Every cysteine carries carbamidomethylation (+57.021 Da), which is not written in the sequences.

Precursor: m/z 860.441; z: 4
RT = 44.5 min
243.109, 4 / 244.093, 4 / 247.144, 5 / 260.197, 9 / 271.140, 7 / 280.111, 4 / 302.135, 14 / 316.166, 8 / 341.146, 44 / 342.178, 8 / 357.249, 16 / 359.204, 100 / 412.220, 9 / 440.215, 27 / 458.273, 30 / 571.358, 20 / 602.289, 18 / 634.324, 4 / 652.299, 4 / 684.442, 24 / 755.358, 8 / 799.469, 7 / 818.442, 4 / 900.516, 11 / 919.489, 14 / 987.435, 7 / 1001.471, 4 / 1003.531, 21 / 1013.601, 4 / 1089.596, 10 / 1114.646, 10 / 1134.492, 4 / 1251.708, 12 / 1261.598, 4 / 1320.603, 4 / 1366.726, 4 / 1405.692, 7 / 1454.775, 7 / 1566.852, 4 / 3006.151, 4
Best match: TAESGRPGACFVSIPQDVLSDHTLTDIIVPSR (0.99)
Modified residues: only the fixed ones
Elemental formula: C148H240N42O50S
Calculated monoisotopic mass: 3437.7249 Da
Intensity explained: 76%
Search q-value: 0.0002
Labelled peaks:
243.109, 4 (unknown) / 244.093, 4 (int(QD)) / 247.144, 5 (int(FV)) / 260.197, 9 (unknown) / 271.140, 7 (unknown) / 280.111, 4 (unknown) / 302.135, 14 (b3) / 316.166, 8 (unknown) / 341.146, 44 (int(PQD)) / 342.178, 8 (y3-17) / 357.249, 16 (unknown) / 359.204, 100 (y3) / 412.220, 9 (unknown) / 440.215, 27 (int(PQDV)) / 458.273, 30 (y4) / 571.358, 20 (y5) / 602.289, 18 (b6) / 634.324, 4 (unknown) / 652.299, 4 (unknown) / 684.442, 24 (y6) / 755.358, 8 (unknown) / 799.469, 7 (y7) / 818.442, 4 (unknown) / 900.516, 11 (y8) / 919.489, 14 (unknown) / 987.435, 7 (b10) / 1001.471, 4 (unknown) / 1003.531, 21 (y18(2+)) / 1013.601, 4 (y9) / 1089.596, 10 (unknown) / 1114.646, 10 (y10) / 1134.492, 4 (b11) / 1251.708, 12 (y11) / 1261.598, 4 (b24-17(2+)) / 1320.603, 4 (b13) / 1366.726, 4 (y12) / 1405.692, 7 (unknown) / 1454.775, 7 (unknown) / 1566.852, 4 (y14) / 3006.151, 4 (unknown)

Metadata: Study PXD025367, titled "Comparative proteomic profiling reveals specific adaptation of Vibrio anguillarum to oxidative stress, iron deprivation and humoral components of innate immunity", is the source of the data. This sample is of Vibrio anguillarum origin. Protease for the digest: trypsin. Acquisition: HCD on Q Exactive.